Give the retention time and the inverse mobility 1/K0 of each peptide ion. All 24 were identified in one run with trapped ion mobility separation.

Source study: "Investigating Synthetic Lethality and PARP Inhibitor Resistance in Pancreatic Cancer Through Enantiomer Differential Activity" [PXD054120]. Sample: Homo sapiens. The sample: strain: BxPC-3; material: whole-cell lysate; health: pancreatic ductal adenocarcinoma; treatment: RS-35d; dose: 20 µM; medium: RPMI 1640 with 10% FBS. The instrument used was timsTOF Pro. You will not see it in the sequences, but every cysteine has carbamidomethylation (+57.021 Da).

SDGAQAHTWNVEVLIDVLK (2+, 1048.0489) RT 52.5 min; 1/K0 = 1.248
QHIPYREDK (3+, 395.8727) RT 8.0 min; 1/K0 = 0.726
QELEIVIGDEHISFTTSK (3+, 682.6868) RT 48.4 min; 1/K0 = 0.987
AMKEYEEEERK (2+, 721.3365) RT 7.8 min; 1/K0 = 0.978
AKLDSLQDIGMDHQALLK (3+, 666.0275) RT 34.5 min; 1/K0 = 0.940
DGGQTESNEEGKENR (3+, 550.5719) RT 9.9 min; 1/K0 = 0.808
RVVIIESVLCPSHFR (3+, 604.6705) RT 35.5 min; 1/K0 = 0.926
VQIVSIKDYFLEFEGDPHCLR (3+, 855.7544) RT 47.6 min; 1/K0 = 1.078
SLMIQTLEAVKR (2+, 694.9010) RT 33.8 min; 1/K0 = 1.012
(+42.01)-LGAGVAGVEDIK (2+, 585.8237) RT 25.3 min; 1/K0 = 0.919
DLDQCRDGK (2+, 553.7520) RT 10.9 min; 1/K0 = 0.853
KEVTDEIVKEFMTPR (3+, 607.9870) RT 37.4 min; 1/K0 = 0.896
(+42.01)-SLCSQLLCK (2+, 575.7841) RT 27.7 min; 1/K0 = 0.892
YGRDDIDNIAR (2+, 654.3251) RT 22.3 min; 1/K0 = 0.946
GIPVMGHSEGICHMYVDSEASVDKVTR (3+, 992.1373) RT 33.2 min; 1/K0 = 1.079
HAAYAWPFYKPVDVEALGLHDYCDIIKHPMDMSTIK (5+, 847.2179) RT 48.8 min; 1/K0 = 1.066
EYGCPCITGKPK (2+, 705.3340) RT 18.0 min; 1/K0 = 1.011
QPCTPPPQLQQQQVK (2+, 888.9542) RT 22.0 min; 1/K0 = 1.084
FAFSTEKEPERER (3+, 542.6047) RT 18.7 min; 1/K0 = 0.844
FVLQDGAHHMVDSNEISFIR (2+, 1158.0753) RT 38.0 min; 1/K0 = 1.293
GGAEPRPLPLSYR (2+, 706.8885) RT 25.7 min; 1/K0 = 0.992
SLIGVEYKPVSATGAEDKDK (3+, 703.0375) RT 26.4 min; 1/K0 = 0.975
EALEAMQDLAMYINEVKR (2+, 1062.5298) RT 50.5 min; 1/K0 = 1.304
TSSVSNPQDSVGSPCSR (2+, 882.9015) RT 18.8 min; 1/K0 = 1.071